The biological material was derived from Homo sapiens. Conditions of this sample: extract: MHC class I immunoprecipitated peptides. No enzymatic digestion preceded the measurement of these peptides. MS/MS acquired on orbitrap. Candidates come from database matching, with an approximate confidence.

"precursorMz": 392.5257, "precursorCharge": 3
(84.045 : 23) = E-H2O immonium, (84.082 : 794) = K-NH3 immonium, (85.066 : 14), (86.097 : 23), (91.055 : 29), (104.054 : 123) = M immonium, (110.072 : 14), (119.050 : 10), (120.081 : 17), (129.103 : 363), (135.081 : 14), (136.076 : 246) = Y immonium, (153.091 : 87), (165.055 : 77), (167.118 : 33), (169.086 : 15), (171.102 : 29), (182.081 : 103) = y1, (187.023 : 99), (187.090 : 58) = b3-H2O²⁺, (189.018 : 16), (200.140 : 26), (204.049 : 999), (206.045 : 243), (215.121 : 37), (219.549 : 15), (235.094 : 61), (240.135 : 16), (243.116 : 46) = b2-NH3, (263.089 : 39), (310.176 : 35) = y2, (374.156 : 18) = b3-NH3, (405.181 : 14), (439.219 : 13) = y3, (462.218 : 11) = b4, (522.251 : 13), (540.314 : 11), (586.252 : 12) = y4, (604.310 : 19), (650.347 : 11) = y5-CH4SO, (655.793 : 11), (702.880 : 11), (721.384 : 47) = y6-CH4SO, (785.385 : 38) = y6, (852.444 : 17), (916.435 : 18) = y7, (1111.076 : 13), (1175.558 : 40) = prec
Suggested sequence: KMMAKM[+15.9949]EKY (prob. 0.99)
Modifications: oxidation on M6; Precursor mass error: +0.3 ppm; Share of listed intensity explained: 41%; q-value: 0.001; Protein match: Bifunctional 3'-5' exonuclease/ATP-dependent helicase WRN (WRN, Q14191); Precursor neutral mass: 1174.555 Da; Order not shown by the fragments: K1-M2